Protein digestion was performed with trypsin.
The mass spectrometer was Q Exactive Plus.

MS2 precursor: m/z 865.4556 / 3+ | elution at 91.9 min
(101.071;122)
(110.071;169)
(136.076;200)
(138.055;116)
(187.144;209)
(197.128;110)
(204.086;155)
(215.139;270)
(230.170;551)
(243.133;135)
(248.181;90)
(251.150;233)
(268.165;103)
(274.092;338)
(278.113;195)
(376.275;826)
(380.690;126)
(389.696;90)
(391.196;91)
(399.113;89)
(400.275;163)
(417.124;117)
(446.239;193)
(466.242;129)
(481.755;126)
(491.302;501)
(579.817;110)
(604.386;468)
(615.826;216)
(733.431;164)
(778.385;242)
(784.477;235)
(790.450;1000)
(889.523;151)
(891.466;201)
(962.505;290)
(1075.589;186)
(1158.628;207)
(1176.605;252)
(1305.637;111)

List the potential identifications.
* IHTNPSQLALTLEGDDVGELDK[TMT6plex] (confident)

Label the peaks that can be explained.
101.071 Imm-Q, 110.071 Imm-H, 187.144 int. LT-28, 197.128 int. LT-18, 215.139 int. LT, 230.170 cleaved tag, 243.133 int. LE, 251.150 b(2), 376.275 y(1), 380.690 b(7)-18(2+), 389.696 b(7)(2+), 417.124 int. EGDD, 446.239 b(8)(2+), 466.242 b(4), 481.755 b(9)(2+), 491.302 y(2), 579.817 b(11)-18(2+), 604.386 y(3), 733.431 y(4), 778.385 b(7), 790.450 y(5), 889.523 y(6), 891.466 b(8), 962.505 b(9), 1075.589 b(10), 1158.628 b(11)-18, 1176.605 y(9), 1305.637 y(10)

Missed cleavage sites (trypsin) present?
The peptide contains none.